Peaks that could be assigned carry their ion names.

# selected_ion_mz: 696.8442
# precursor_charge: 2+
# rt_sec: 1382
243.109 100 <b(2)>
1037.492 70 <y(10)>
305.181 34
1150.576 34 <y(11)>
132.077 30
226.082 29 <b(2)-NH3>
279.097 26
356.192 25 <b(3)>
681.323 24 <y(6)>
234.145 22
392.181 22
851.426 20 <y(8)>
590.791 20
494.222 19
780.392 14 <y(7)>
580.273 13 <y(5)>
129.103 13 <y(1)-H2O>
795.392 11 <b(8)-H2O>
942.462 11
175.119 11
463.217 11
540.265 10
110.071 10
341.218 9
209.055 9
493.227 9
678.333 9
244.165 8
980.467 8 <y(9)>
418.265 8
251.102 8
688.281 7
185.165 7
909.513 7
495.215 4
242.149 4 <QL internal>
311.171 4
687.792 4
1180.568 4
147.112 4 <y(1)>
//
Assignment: NQLGEAVTSC[Carbamidomethyl]SVK
Estimated probability: 0.98
Runners-up: n/a
Intensity explained: 53%
Bonds covered: 8 of 12
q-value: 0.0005
Protein: Titin (PSYICH_LOCUS13344, A0A9P0D1M7)
Precursor neutral mass: 1391.674 Da

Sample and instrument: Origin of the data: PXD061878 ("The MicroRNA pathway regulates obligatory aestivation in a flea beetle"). Material from Psylliodes chrysocephalus was analysed. The sample: material: whole body, adult females (pool of 4). Cleavage enzyme: trypsin. Spectra from Q Exactive, fragmentation method HCD.